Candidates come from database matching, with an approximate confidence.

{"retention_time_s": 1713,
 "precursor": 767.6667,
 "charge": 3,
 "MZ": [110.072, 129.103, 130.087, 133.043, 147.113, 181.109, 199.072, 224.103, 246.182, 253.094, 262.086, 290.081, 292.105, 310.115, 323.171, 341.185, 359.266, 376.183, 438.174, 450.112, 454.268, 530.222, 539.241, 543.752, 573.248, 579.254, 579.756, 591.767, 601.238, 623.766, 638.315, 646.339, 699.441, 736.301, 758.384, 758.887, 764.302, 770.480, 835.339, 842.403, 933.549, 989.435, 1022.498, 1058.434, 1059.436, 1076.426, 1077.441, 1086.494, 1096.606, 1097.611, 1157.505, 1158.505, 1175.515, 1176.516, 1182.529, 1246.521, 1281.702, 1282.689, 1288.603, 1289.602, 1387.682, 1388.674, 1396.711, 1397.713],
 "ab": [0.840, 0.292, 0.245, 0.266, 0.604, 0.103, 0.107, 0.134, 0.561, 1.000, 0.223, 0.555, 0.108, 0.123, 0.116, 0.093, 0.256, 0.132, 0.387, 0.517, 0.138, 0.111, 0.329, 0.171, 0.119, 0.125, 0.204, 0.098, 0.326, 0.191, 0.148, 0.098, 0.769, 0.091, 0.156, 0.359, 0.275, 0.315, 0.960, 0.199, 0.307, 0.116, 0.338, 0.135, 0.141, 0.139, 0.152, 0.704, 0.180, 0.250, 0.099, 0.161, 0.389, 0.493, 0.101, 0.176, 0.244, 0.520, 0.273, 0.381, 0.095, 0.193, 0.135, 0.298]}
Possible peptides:
- KM[Oxidation]C[Carbamidomethyl]PLGPGYTTDGQDIDEC[Carbamidomethyl]K (confidence 60%)
Matched peaks: y1 at 147.113, y1-H2O at 129.103, C(cam) immonium at 133.043, y1-NH3 at 130.087
Probable co-eluting peptide: C[Carbamidomethyl]EC[Carbamidomethyl]PM[Oxidation]GFVYNDK [z=2] - b2 at 290.081, y3 at 376.183, b3 at 450.112, y5 at 638.315, y7 at 842.403, y8 at 989.435, y9 at 1086.494, y10 at 1246.521

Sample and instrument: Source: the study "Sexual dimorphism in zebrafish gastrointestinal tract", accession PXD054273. organism=Danio rerio. Sample conditions: material: gastrointestinal tract. Digestion protease: trypsin. Instrument and fragmentation method: Q Exactive HF, HCD.